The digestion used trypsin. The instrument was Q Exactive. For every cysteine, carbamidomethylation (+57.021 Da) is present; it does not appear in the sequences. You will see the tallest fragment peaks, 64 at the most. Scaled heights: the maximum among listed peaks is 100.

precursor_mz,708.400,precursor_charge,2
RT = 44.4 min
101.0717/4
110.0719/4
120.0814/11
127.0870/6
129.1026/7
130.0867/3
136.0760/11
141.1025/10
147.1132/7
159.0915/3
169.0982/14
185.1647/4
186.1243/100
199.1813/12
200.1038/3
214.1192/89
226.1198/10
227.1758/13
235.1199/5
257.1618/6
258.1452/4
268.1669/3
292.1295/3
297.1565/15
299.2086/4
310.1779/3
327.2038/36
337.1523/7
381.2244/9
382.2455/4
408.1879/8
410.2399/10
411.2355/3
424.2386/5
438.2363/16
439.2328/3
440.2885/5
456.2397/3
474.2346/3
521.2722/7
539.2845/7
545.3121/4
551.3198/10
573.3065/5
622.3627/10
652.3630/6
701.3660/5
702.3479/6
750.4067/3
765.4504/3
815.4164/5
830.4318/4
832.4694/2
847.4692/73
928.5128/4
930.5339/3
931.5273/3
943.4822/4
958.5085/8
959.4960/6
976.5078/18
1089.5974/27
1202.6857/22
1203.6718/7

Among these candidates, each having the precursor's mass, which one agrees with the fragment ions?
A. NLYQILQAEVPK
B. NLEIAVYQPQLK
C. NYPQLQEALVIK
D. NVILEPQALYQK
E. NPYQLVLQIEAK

Result: D, NVILEPQALYQK. Count of matched b and y ions: 1 for A, 1 for B, 1 for C, 12 for D and 1 for E.

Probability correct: 0.99
Peak assignments: 101.0717 imm. Q | 129.1026 y1-H2O+ | 130.0867 y1-NH3+ | 136.0760 imm. Y | 147.1132 y1+ | 186.1243 a2+ | 199.1813 IL-CO internal | 200.1038 QA internal | 214.1192 b2+ | 226.1198 PQ internal | 227.1758 IL internal | 257.1618 y2-H2O+ | 258.1452 y2-NH3+ | 292.1295 YQ internal | 297.1565 PQA internal | 299.2086 a3+ | 310.1779 b3-NH3+ | 327.2038 b3+ | 410.2399 PQAL internal | 424.2386 y7++ | 438.2363 y3+ | 440.2885 b4+ | 551.3198 y4+ | 573.3065 PQALY internal | 622.3627 y5+ | 701.3660 PQALYQ internal | 847.4692 y7+ | 958.5085 y8-H2O+ | 976.5078 y8+ | 1089.5974 y9+ | 1202.6857 y10+